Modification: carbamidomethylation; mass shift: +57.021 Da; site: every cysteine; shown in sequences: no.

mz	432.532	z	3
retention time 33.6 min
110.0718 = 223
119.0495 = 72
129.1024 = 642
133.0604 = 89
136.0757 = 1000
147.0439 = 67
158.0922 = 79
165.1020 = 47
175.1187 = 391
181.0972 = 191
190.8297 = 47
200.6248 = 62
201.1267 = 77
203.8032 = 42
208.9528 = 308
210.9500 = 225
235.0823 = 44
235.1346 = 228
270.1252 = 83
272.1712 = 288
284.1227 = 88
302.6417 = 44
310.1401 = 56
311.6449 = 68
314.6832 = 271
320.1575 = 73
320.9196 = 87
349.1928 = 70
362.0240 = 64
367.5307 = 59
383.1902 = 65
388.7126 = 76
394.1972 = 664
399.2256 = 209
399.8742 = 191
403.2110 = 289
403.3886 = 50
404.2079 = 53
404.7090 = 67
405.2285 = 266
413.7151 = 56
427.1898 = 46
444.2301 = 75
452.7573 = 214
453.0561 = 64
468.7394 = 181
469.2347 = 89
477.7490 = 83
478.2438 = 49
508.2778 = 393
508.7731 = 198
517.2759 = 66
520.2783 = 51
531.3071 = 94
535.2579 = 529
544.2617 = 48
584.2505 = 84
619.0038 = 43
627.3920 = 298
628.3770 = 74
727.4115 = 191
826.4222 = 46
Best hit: KDQES[Phospho]PKMPR
Confidence in the match: near certain
Mods: phosphorylation on S5
Matched intensity: 25%
Bonds covered: 6 of 9
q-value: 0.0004
From protein: Phosphatidylinositol 3,4,5-trisphosphate 5-phosphatase 1 (INPP5D, Q92835)
Protein positions: 1035-1044
Taxon: Homo sapiens
Neutral mass: 1294.574 Da
Residues the ladder does not order: D2-S5
Annotation: 175.1187: y1, 272.1712: y2, 403.2110: y3, 531.3071: y4, 314.6832: y5++, 584.2505: y9++, 158.0922: y1-NH3, 349.1928: y6-H3PO4++, 826.4222: y7-H3PO4, 413.7151: y7-H3PO4++, 477.7490: y8-H3PO4++, 535.2579: y9-H3PO4++, 399.8742: prec-H3PO4+++

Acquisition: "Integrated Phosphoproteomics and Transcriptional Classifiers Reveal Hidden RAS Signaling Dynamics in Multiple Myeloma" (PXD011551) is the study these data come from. Sample origin: Homo sapiens. Proteins were cut into peptides with trypsin. The peptide ions were fragmented by HCD; the mass spectrometer was Q Exactive Plus.